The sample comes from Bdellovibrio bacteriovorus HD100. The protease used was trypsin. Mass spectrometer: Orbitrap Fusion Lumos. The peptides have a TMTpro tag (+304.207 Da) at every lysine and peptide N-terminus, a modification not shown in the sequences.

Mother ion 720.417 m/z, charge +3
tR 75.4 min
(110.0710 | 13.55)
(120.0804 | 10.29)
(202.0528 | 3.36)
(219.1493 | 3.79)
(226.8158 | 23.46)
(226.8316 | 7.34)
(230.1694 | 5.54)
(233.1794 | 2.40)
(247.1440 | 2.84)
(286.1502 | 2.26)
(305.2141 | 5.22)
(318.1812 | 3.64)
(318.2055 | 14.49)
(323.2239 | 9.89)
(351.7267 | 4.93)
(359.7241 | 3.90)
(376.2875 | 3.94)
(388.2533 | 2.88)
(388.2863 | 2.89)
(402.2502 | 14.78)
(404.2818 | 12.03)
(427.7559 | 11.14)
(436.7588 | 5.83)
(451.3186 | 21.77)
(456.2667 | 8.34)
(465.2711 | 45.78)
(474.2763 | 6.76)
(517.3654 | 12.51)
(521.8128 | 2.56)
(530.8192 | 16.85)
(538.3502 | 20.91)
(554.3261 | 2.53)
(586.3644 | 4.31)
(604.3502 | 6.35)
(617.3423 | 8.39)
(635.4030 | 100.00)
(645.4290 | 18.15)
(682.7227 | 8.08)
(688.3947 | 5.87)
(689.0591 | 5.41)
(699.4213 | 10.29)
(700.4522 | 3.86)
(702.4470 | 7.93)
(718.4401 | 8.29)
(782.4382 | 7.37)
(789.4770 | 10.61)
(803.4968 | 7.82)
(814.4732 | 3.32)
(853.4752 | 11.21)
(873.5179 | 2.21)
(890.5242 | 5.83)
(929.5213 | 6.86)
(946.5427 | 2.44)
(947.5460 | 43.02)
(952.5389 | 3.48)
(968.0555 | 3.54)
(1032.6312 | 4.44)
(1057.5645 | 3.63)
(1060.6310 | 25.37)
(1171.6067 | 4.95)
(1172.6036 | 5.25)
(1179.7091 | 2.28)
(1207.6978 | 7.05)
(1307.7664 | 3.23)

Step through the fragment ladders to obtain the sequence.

The precursor at m/z 720.417, charge 3+, has a neutral mass of 2158.229 Da.

The y ladder begins at 19.018 (water plus a proton) and is read from the C-terminus:
y1 451.3186: +432.3008 = K(+304.21)
y2 538.3502: +87.0316 = S
y3 635.4030: +97.0528 = P
y4 782.4382: +147.0352 = M(+15.99)
y5 853.4752: +71.0370 = A
y6 952.5389: +99.0637 = V
End of the y ladder to MH+: 1206.70 = an unresolved gap

The b-ion series, read from the N-terminus, with a start of 1.007 (one proton):
b1 404.2818: +403.2745 = V with the terminal +304.21
b2 517.3654: +113.0836 = L/I
b3 645.4290: +128.0636 = Q
b4 702.4470: +57.0180 = G
b5 803.4968: +101.0498 = T
b6 890.5242: +87.0274 = S
b7 947.5460: +57.0218 = G
b8 1060.6310: +113.0850 = L/I
b9 1207.6978: +147.0668 = F

Record: peptide VIQGTSGLFVAM(+15.99)PSK, matched; mass 2158.232 Da, calculated. These steps cannot tell L from I.

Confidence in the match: confident, 99%
Assigned peaks: 120.0804 -> imm. F; 219.1493 -> FV-CO internal; 247.1440 -> FV internal; 305.2141 -> cleaved tag; 318.1812 -> GLF internal; 318.2055 -> y3++; 376.2875 -> a1; 404.2818 -> b1; 451.3186 -> y1; 517.3654 -> b2; 538.3502 -> y2; 635.4030 -> y3; 645.4290 -> b3; 702.4470 -> b4; 718.4401 -> y4-CH4SO; 782.4382 -> y4; 789.4770 -> y5-CH4SO; 803.4968 -> b5; 853.4752 -> y5; 890.5242 -> b6; 947.5460 -> b7; 952.5389 -> y6; 1032.6312 -> a8; 1060.6310 -> b8; 1179.7091 -> a9; 1207.6978 -> b9